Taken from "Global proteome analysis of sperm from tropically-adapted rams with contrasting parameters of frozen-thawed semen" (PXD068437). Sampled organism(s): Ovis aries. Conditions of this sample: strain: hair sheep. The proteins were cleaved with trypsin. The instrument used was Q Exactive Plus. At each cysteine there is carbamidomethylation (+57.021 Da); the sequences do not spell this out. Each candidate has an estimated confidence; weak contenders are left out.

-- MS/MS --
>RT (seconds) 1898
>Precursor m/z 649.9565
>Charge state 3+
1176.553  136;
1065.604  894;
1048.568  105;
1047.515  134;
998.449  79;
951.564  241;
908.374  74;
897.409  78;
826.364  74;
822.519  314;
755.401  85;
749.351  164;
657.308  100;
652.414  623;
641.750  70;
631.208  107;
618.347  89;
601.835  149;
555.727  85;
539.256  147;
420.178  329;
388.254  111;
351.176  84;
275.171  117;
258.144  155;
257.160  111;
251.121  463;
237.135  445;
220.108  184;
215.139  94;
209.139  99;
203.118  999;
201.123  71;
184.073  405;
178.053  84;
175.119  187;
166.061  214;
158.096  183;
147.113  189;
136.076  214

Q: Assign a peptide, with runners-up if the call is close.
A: FMGDPSHEYEHTELQK
Reliability: high, 99%

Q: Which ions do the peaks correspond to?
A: y1 147.113; y2 275.171; y3 388.254; y5 618.347; y6 755.401; y8 1047.515; y9 1176.553; y10(2+) 657.308; y12(2+) 749.351; y2-H2O 257.160; y2-NH3 258.144; y14-H2O(2+) 826.364; a2 251.121; Imm-Y 136.076